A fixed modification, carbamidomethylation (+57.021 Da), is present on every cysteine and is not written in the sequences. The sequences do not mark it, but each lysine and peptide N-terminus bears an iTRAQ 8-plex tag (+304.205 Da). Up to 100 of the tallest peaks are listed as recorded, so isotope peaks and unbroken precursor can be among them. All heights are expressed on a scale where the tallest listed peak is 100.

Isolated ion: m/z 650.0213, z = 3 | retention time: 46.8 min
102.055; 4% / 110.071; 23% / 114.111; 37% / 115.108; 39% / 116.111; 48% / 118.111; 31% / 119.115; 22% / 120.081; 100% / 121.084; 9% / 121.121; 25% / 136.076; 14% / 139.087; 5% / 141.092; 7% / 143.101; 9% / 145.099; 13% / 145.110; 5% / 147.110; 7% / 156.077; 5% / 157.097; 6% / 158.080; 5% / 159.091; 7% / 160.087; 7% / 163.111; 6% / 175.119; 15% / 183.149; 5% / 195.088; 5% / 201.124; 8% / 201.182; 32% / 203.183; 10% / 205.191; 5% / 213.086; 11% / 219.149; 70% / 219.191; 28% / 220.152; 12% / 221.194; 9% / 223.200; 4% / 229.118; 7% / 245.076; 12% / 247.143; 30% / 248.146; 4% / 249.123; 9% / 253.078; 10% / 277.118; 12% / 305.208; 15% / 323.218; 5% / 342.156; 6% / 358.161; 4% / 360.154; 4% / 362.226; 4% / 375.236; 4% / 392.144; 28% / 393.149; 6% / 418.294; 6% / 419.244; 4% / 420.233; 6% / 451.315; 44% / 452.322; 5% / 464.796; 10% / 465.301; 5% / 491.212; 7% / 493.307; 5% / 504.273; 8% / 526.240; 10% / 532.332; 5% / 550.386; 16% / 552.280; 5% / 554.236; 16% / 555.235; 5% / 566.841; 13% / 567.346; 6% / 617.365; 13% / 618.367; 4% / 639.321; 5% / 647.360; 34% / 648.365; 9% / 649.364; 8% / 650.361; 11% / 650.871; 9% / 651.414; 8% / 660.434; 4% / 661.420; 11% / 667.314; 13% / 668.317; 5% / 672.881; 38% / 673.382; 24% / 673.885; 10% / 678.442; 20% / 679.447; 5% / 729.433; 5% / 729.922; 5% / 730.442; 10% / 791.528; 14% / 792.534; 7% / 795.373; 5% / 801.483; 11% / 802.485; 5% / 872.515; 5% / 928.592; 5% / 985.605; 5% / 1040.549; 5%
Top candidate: GGLDPSSGTAALLEVTR, probability 0.90
Mods: only the fixed ones
Formula: C76[13C]7H142N23[15N]O29
Precursor mass error: -8.2 ppm
Share of listed intensity explained: 26%
What each peak is: 116.111 (reporter ion); 115.108 (reporter ion); 114.111 (reporter ion); 647.360 (b4); 118.111 (reporter ion); 121.121 (reporter ion); 119.115 (reporter ion); 175.119 (y1); 617.365 (y5); 801.483 (y7); 730.442 (y6); 648.365 (b4 iso1); 649.364 (b4 iso2); 504.273 (y4); 872.515 (y8); 532.332 (b3); 802.485 (y7 iso1); 375.236 (y3); 362.226 (b1); 618.367 (y5 iso1); 102.055 (immonium E)

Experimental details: This one is from Penaeus vannamei. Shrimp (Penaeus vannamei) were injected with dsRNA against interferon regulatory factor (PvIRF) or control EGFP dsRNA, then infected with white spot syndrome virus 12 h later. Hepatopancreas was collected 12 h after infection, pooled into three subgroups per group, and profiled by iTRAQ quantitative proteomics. Sample details: material: hepatopancreas; treatment: white spot syndrome virus infection; time: 12 h post infection. Proteins were digested with trypsin. Instrument | Q Exactive HF.